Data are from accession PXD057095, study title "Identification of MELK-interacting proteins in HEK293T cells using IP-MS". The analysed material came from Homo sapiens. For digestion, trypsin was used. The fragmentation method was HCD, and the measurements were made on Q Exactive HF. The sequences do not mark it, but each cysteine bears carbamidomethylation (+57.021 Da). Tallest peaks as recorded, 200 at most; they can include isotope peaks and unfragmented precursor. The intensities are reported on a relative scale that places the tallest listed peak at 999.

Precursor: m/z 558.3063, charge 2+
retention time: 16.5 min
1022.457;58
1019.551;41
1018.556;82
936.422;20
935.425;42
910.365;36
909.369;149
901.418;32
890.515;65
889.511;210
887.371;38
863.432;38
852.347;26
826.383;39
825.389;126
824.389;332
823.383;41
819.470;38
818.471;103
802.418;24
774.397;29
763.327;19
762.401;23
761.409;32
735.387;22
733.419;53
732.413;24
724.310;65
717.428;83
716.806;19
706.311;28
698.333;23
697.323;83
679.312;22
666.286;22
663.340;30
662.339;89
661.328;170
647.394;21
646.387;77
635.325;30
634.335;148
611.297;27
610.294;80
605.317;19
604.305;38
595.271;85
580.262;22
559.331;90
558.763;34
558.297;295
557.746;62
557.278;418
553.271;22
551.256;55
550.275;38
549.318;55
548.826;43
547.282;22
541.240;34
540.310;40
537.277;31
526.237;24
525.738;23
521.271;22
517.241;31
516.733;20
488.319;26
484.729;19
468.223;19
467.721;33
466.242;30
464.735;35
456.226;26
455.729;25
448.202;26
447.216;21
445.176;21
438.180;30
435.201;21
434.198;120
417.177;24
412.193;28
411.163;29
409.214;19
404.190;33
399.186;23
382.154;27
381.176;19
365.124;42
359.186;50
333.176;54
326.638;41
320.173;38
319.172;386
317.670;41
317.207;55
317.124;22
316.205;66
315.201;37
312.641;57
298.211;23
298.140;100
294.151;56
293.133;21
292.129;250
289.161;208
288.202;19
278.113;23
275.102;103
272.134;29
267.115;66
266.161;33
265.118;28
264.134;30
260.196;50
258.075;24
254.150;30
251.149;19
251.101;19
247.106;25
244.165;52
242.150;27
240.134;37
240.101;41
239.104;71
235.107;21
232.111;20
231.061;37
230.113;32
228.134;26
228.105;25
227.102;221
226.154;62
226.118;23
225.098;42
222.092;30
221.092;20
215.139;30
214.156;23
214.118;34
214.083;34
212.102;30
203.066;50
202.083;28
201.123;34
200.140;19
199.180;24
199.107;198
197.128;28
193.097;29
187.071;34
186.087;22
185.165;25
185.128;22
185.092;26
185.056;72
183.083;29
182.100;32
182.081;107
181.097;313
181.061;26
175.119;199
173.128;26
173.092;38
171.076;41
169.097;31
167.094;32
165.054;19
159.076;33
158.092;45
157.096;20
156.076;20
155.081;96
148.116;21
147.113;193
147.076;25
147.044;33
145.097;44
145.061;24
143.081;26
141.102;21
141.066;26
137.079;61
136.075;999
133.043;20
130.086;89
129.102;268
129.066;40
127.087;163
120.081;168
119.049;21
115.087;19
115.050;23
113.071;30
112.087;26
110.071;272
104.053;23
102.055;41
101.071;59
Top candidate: PEATASATLVR
Estimated confidence: 99%
Competing matches: n/a
Modifications: none
Chemical formula: C47H82N14O17
Calculated mass: 1114.5982 Da
Precursor error: -0.2 ppm
Species: Homo sapiens
Precursor neutral mass: 1114.598 Da
Order not fixed by the main ion series: S6-A7, T8-V10
Identified fragments: imm E (102.06) | imm R-NH3 (112.09) | y1-NH3 (158.09) | y1 (175.12) | a2 (199.11) | b2 (227.10) | b2 M+1 (228.11) | b3 (298.14) | b4-H2O (381.18) | b4 (399.19) | y4 (488.32) | y6 (646.39) | y6 M+1 (647.39) | y7 (717.43) | y8 (818.47) | y8 M+1 (819.47) | y9 (889.51) | y9 M+1 (890.52) | y10 (1018.56) | y10 M+1 (1019.55)